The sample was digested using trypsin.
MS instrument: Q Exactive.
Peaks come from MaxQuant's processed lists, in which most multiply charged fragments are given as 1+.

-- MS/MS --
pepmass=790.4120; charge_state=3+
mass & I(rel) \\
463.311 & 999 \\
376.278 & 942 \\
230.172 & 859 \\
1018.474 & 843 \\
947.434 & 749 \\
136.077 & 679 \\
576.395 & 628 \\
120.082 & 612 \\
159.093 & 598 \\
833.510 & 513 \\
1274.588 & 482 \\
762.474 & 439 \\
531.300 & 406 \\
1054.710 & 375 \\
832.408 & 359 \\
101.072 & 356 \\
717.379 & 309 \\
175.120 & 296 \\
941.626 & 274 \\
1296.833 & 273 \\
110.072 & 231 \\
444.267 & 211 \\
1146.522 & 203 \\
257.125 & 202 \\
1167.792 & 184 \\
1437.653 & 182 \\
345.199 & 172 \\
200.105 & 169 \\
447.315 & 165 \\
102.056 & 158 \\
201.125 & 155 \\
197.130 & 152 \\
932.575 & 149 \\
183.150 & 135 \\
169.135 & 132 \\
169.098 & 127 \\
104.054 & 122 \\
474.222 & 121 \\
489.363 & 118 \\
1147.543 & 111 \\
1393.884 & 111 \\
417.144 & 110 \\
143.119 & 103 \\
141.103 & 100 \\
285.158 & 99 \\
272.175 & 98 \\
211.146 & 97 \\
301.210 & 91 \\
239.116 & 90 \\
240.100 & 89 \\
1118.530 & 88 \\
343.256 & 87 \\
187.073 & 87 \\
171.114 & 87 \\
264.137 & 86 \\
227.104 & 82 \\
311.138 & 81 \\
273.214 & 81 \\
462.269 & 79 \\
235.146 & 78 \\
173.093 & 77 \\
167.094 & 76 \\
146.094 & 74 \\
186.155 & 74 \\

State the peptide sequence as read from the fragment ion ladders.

The precursor, m/z 790.4120 with charge state 3+, has neutral mass 2368.214 Da.

Take water plus a proton (19.018) as the start and read the y series from the C-terminus:
y1 376.278: +357.260 = K(+229.16)
y2 463.311: +87.033 = S
y3 576.395: +113.084 = L/I
y4 762.474: +186.079 = W
y5 833.510: +71.036 = A
y6 932.575: +99.065 = V
Remaining mass between the last y ion and MH+: 1436.65 = an open gap

b fragments, read from the N-terminus, starting with one proton (1.007):
b1 345.199: +344.192 = D with the terminal +229.16
b2 444.267: +99.068 = V
b3 531.300: +87.033 = S
b4 717.379: +186.079 = W
b5 832.408: +115.029 = D
b6 947.434: +115.026 = D
b7 1018.474: +71.040 = A
b8 1146.522: +128.048 = Q
b9 1274.588: +128.066 = Q
b10 1437.653: +163.065 = Y

The matched peptide is [TMT6plex]-DVSWDDAQQYVAWLSK[TMT6plex], calculated mass 2368.211 Da. The mass differences alone cannot distinguish L from I.

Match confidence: high, 99%
Peak identities:
| m/z | ion |
|---|---|
| 101.07 | Q immonium |
| 136.08 | Y immonium |
| 143.12 | int(VA-CO) |
| 159.09 | W immonium |
| 171.11 | int(VA) |
| 187.07 | int(DA) |
| 200.11 | int(AQ) |
| 201.13 | int(LS) |
| 230.17 | whole tag |
| 257.13 | int(QQ) |
| 345.20 | b1 |
| 376.28 | y1 |
| 417.14 | int(WDD) |
| 444.27 | b2 |
| 463.31 | y2 |
| 531.30 | b3 |
| 576.40 | y3 |
| 717.38 | b4 |
| 762.47 | y4 |
| 832.41 | b5 |
| 833.51 | y5 |
| 932.58 | y6 |
| 947.43 | b6 |
| 1018.47 | b7 |
| 1118.53 | a8 |
| 1146.52 | b8 |
| 1274.59 | b9 |
| 1437.65 | b10 |